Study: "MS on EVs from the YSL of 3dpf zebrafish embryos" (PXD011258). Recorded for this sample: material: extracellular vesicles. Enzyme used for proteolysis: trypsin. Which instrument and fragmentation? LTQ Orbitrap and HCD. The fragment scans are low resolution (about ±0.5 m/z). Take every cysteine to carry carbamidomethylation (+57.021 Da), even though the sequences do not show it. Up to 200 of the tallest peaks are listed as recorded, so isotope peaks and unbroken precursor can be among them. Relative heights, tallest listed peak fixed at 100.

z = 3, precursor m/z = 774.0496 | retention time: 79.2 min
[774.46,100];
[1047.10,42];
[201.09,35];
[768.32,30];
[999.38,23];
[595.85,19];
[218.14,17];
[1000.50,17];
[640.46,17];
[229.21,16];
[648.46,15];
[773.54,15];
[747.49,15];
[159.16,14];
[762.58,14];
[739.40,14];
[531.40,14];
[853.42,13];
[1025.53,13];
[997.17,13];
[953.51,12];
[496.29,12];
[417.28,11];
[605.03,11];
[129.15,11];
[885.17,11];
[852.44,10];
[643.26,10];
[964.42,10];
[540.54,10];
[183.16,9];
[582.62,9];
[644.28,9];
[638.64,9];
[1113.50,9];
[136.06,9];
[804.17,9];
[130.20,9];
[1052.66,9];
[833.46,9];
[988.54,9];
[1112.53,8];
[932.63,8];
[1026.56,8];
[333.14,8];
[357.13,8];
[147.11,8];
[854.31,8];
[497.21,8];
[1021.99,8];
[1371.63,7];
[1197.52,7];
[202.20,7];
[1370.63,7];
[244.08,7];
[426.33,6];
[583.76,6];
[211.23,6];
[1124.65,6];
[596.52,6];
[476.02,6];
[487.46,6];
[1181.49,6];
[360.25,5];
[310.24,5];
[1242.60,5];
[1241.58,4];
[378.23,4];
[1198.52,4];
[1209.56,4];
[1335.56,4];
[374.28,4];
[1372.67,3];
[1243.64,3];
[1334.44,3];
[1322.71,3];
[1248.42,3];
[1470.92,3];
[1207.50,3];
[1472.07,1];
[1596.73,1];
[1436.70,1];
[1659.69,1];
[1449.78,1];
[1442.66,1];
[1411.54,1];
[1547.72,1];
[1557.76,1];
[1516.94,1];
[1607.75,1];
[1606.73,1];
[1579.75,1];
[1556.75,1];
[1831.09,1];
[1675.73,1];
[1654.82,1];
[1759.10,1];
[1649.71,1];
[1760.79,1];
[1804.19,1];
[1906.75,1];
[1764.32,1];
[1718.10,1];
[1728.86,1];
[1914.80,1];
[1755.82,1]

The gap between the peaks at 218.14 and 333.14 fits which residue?
Subtraction gives 115.00, which matches the residue mass of aspartate (D) (115.03).

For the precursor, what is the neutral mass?
That works out to 2319.127 Da: (m/z − 1.00728) × 3.

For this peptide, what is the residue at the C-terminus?
Residue: lysine (K).

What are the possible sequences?
EVVEKEHVEEINELFYDAK
Probability correct: 99%
Other candidates: n/a

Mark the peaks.
- 129.15: y(1)-H2O
- 136.06: imm. Y
- 147.11: y(1)
- 201.09: a(2)
- 211.23: b(2)-H2O
- 218.14: y(2)
- 229.21: b(2)
- 310.24: b(3)-H2O
- 333.14: y(3)
- 426.33: b(7)(2+)
- 476.02: b(8)(2+)
- 496.29: y(4)
- 531.40: b(9)-H2O(2+)
- 540.54: b(9)(2+)
- 595.85: b(10)-H2O(2+)
- 605.03: b(10)(2+)
- 643.26: y(5)
- 739.40: y(6)-NH3
- 768.32: prec-H2O(3+)
- 804.17: y(13)(2+)
- 833.46: b(7)-H2O
- 932.63: y(15)(2+)
- 997.17: y(16)(2+)
- 999.38: y(8)
- 1000.50: y(8) M+1
- 1112.53: y(9)
- 1241.58: y(10)
- 1370.63: y(11)
- 1371.63: y(11) M+1
- 1547.72: b(13)-NH3
- 1606.73: y(13)
- 1607.75: y(13) M+1
- 1659.69: b(14)-H2O

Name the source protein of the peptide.
RuvB-like 1 (ruvbl1, Q8AWW7), residues 423 to 441.

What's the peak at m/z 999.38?
The peak at m/z 999.38 is assigned to y(8), which represents the last 8 residues (NELFYDAK), charge 1+.